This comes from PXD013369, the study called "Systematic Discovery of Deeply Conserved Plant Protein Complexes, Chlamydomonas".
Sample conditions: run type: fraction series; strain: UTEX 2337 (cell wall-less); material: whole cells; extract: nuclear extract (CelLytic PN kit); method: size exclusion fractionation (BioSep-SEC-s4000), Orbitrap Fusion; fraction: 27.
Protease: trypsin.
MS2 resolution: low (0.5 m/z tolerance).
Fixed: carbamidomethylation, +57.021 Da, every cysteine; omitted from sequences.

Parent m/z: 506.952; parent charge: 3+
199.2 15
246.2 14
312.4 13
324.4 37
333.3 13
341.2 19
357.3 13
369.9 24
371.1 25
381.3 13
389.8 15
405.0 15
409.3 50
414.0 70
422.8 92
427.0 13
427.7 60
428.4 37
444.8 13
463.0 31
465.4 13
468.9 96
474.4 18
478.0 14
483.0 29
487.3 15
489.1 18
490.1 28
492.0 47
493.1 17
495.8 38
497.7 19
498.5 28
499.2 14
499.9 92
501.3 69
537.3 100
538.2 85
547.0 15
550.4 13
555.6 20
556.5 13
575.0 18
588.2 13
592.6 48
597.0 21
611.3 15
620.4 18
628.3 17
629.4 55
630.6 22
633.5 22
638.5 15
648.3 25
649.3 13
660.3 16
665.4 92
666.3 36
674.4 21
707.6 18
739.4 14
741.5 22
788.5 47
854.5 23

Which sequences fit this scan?
DKRVELLQQYAR (confidence 0.99)

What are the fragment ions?
y2 246.2, y5(2+) 333.3, y6(2+) 389.8, y3 409.3, b7(2+) 427.7, y11(3+) 468.9, b8(2+) 492.0, precursor-H2O(3+) 501.3, y4 537.3, b5-NH3 611.3, b5 628.3, y10(2+) 638.5, y5-NH3 648.3, y5-NH3+i 649.3, y5 665.4, y5+i 666.3, b6 741.5, b7 854.5

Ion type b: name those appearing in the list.
b5, b6, b7 and b8.